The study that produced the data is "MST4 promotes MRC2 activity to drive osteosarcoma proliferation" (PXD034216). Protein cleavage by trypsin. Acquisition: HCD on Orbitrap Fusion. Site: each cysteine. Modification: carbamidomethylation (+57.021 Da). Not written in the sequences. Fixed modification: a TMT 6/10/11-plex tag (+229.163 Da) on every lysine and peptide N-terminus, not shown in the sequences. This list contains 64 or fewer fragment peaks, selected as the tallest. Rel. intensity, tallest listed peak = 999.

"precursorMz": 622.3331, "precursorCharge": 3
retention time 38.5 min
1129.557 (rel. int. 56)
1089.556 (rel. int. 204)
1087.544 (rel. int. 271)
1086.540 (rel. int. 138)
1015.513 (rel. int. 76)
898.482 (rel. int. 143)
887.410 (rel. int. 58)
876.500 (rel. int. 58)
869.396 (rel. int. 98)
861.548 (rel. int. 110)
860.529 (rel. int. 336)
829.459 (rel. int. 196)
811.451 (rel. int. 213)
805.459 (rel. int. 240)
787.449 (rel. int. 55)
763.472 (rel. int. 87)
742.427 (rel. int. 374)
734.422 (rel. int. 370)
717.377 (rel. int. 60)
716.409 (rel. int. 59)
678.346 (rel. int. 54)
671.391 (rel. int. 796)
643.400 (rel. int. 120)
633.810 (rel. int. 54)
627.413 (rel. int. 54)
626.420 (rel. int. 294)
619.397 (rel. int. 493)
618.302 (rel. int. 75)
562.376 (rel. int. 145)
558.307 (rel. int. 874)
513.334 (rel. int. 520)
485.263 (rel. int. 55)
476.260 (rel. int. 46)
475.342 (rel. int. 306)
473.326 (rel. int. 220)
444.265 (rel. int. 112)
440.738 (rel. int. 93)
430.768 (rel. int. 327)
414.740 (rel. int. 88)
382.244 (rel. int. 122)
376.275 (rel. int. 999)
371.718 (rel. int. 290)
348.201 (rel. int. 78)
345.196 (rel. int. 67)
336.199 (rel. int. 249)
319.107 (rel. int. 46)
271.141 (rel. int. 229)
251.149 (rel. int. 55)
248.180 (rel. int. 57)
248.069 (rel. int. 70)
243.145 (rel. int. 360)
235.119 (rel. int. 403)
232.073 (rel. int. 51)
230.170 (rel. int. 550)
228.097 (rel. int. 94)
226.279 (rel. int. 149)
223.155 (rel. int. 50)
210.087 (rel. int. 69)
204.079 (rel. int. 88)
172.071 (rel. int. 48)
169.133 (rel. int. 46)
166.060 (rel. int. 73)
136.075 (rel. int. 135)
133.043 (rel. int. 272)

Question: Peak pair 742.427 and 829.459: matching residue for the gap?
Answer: The step is 87.032; serine (S) has residue mass 87.032 and matches it.

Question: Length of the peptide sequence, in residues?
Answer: Residues: 14.

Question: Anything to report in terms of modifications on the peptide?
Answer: No, nothing to report.

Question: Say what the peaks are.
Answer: 376.275 is y1, 475.342 is y2, 562.376 is y3, 619.397 is y4, 734.422 is y5, 805.459 is y6, 876.500 is y7, 345.196 is b1, 444.265 is b2, 558.307 is b3, 671.391 is b4, 742.427 is b5, 829.459 is b6, 716.409 is y5-18, 787.449 is y6-18, 811.451 is b6-18, 643.400 is a4, 204.079 is int(CA-28), 232.073 is int(CA), 248.069 is int(SC), 319.107 is int(ASC), 133.043 is imm(C(cam)), 230.170 is whole tag

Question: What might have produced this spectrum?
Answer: DVNLASCAADGSVK (0.99)

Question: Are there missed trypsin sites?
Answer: No, none.